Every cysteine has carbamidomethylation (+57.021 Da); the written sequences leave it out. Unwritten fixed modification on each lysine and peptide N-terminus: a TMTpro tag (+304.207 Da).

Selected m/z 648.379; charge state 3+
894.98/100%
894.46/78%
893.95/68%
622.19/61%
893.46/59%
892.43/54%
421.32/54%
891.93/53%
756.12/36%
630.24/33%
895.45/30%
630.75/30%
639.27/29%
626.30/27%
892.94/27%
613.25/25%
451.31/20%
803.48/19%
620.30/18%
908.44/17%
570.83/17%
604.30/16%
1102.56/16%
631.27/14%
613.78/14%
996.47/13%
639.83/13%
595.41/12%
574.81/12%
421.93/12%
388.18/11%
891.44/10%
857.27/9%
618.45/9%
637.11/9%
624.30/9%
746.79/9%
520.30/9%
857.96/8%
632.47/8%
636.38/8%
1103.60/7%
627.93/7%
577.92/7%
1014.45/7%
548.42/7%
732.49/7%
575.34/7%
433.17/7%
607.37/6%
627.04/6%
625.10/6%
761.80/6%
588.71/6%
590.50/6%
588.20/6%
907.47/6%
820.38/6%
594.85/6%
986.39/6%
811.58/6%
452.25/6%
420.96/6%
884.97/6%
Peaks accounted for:
  451.31 y1 +K
  607.37 y2 +R
  421.32 y4(2+) +AY
  570.83 y7(2+) +LAD
  756.12 y11(2+)
  433.17 b1 +Q
  803.48 b5
  1102.56 b8 +LAD
  746.79 b11(2+) or y11-18(2+)
  452.25 y1 M+1
  1103.60 b8 M+1
Rank 1: QGALELADAYRK
Match confidence: 90%
Elemental formula: C74[13C]14H145N19[15N]4O25
Share of listed intensity explained: 16%
Bonds covered: 5 of 11
From protein: UDP-glucose 4-epimerase (KY5_0153c, A0A291Q0G1)
Position in protein: 295-306
Taxon: Streptomyces formicae
Residues the ladder does not order: G2-E5, L6-D8, A9-Y10

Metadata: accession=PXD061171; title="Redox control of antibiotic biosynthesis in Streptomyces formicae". Species sampled: Streptomyces formicae. Biomass from SFM agar (5 days, cellophane) lysed in SDS, chloroform/methanol precipitation, trypsin digestion in SDC, TMT16plex labelling, pooled, high-pH reversed-phase fractionation, LC-MS/MS on Orbitrap Eclipse. Conditions of this sample: material: whole-cell biomass; medium: SFM agar; time: 5 days growth. Digested with trypsin. Mass spectrometer Orbitrap Eclipse, fragmentation CID. Expect fragment mass errors of up to 0.5 m/z.